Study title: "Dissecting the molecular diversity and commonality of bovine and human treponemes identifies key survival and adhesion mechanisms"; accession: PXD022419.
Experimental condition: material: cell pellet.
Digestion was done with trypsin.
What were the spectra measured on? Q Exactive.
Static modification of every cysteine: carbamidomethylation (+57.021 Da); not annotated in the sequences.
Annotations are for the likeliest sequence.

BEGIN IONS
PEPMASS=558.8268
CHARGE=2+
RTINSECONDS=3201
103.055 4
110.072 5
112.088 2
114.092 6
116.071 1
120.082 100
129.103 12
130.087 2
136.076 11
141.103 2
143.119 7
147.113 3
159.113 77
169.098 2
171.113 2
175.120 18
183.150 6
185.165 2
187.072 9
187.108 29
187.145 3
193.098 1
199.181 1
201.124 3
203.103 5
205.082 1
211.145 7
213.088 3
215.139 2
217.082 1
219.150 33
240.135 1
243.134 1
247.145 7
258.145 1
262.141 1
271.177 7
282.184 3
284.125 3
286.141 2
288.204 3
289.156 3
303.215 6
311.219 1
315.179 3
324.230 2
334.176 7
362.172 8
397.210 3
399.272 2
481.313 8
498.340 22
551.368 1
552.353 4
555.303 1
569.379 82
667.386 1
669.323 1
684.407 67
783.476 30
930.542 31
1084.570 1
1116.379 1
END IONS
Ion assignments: [(175.120, "y1 +R"), (288.204, "y2 +I"), (498.340, "y4 +PI"), (569.379, "y5 +A"), (684.407, "y6 +D"), (783.476, "y7 +V"), (930.542, "y8 +F"), (187.108, "b2 +SV"), (334.176, "b3 +F"), (271.177, "y2-NH3"), (481.313, "y4-NH3"), (552.353, "y5-NH3"), (667.386, "y6-NH3"), (169.098, "b2-H2O"), (159.113, "a2"), (183.150, "int(PI-CO)"), (187.072, "int(DA)"), (211.145, "int(PI)"), (219.150, "int(VF-CO)"), (247.145, "int(VF)"), (282.184, "int(API)"), (284.125, "int(DAP)"), (286.141, "int(VDA)"), (324.230, "int(PII)"), (362.172, "int(FVD)"), (397.210, "int(DAPI)"), (112.088, "imm. R-NH3"), (120.082, "imm. F")]
Possible sequences:
1. SVFVDAPIIR (near certain)
Mods: none
Chemical formula: C52H85N13O14
Share of listed intensity explained: 85%
Neutral mass: 1115.639 Da